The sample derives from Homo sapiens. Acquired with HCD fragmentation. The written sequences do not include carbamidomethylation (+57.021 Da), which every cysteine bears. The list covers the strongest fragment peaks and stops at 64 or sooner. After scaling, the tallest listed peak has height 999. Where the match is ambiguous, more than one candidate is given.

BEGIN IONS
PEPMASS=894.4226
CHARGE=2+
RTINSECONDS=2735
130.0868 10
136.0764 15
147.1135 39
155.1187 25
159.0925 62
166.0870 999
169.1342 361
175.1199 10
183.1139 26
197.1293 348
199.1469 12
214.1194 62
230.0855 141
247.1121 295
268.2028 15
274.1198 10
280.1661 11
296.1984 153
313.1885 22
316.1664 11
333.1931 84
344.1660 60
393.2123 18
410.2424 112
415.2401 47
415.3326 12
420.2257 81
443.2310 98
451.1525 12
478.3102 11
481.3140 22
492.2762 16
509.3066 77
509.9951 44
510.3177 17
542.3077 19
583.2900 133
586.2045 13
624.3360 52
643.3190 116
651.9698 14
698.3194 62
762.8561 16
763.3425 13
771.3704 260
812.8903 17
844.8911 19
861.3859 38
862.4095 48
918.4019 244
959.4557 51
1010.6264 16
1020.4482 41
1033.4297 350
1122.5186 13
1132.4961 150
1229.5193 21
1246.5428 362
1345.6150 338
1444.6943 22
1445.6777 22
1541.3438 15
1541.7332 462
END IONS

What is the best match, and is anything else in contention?
VM(+15.99)PVVNVDGYDYSWK
Certainty: 0.99

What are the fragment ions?
ion	m/z
y1+	147.1135
y2+	333.1931
y3+	420.2257
y4+	583.2900
y5+	698.3194
y6+	861.3859
y7+	918.4019
y8+	1033.4297
y9+	1132.4961
y10+	1246.5428
y11+	1345.6150
y13+	1541.7332
y13++	771.3704
y14++	844.8911
b2+	247.1121
b3+	344.1660
b4+	443.2310
b5+	542.3077
y1-NH3+	130.0868
y10-NH3+	1229.5193
y13-NH3++	762.8561
y14-CH4SO++	812.8903
b2-CH4SO+	183.1139
b3-CH4SO+	280.1661
a3+	316.1664
a4+	415.2401
int. PV-CO	169.1342
int. PV	197.1293
int. VV	199.1469
int. VN	214.1194
int. SW	274.1198
int. PVV	296.1984
int. VVN	313.1885
int. PVVN	410.2424
int. PVVNV	509.3066
int. PVVNVD	624.3360
imm Y	136.0764
imm W	159.0925

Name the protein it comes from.
Carboxypeptidase B2 (CPB2, Q96IY4), residues 219 to 233.

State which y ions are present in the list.
y1, y2, y3, y4, y5, y6, y7, y8, y9, y10, y11, y13 and y14.